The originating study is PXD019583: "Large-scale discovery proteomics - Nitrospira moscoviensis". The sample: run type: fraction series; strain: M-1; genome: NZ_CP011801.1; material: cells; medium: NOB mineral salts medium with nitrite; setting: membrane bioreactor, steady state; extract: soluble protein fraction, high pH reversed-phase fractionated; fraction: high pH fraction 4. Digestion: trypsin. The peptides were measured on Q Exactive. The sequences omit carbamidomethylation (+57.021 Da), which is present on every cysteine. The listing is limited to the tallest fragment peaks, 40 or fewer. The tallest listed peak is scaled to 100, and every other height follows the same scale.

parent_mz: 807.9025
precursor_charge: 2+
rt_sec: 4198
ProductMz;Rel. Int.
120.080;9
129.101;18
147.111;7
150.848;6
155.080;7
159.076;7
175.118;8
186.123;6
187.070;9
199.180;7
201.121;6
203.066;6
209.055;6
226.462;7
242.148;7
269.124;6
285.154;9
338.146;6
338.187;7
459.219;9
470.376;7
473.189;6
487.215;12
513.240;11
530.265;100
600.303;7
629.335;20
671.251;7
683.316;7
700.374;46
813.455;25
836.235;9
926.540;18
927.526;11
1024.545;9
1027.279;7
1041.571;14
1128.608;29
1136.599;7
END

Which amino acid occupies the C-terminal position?
R = arginine.

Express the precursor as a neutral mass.
That works out to 1613.790 Da: (m/z − 1.00728) × 2.

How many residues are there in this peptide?
The peptide has 17 residues.

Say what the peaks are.
int(PG) at 155.080 | y1 at 175.118 | int(LS) at 201.121 | b2 at 203.066 | int(PGGG) at 269.124 | int(GNL) at 285.154 | a5 at 459.219 | b5 at 487.215 | y6-NH3 at 513.240 | y6 at 530.265 | y7 at 629.335 | b7-H2O at 671.251 | y8 at 700.374 | y9 at 813.455 | y10 at 926.540 | y11-NH3 at 1024.545 | y11 at 1041.571 | y12 at 1128.608

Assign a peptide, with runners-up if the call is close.
SDGNLSDLIAVPGGGSR 99%

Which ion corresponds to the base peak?
m/z 530.265 is assigned as y6, that is, the last 6 residues (PGGGSR), charge 1+.

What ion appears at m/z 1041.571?
m/z 1041.571 corresponds to y11, i.e. the last 11 residues (DLIAVPGGGSR), charge 1+.

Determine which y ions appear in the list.
y1, y6, y7, y8, y9, y10, y11 and y12.

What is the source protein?
Beta-ketoacyl-[acyl-carrier-protein] synthase III (fabH, A0A0K2G811), residues 181 to 197.